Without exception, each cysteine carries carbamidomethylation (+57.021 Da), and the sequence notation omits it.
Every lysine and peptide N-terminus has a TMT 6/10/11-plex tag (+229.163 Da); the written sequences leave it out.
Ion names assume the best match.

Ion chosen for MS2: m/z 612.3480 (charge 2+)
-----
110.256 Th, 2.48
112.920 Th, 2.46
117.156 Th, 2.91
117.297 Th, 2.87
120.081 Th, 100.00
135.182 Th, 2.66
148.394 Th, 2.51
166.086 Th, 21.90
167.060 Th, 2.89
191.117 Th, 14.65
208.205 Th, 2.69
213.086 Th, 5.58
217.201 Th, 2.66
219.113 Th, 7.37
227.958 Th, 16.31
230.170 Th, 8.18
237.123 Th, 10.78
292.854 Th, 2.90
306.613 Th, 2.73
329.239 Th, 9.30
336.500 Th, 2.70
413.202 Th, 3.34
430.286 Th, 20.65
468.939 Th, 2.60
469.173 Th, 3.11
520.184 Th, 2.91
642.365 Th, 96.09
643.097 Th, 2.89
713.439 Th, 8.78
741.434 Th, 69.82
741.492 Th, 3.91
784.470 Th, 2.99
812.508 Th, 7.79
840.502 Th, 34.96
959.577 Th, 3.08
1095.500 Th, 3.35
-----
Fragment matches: 166.086 is y1 +F, 237.123 is y2 +A, 329.239 is b1 +V, 430.286 is b2 +T, 642.365 is b4 +PD, 741.434 is b5 +V, 840.502 is b6 +V, 219.113 is y2-H2O, 713.439 is a5, 812.508 is a6, 213.086 is internal PD, 413.202 is internal TPDV, 120.081 is F immonium, 230.170 is whole tag
Putative peptide: VTPDVVFAF
Reliability: 99%
Modifications: only the fixed ones | Molecular formula: C57[13C]4H91N10[15N]O15 | Theoretical neutral mass: 1222.6801 Da | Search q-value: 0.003 | From protein: 40S ribosomal protein S24 (RpS24, Q9W229) | Residues whose order the peaks leave open: P3-D4

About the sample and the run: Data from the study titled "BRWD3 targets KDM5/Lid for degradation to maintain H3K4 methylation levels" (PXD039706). The sample material stems from Drosophila melanogaster. Sample conditions: material: embryos; time: 18-24 h after egg laying; extract: anti-HA immunoprecipitation; mixed conditions: BRWD3-HA IP and Oregon-R control IP, 3 replicates each. Digestion enzyme: trypsin. Run on Orbitrap Fusion, fragmented with HCD.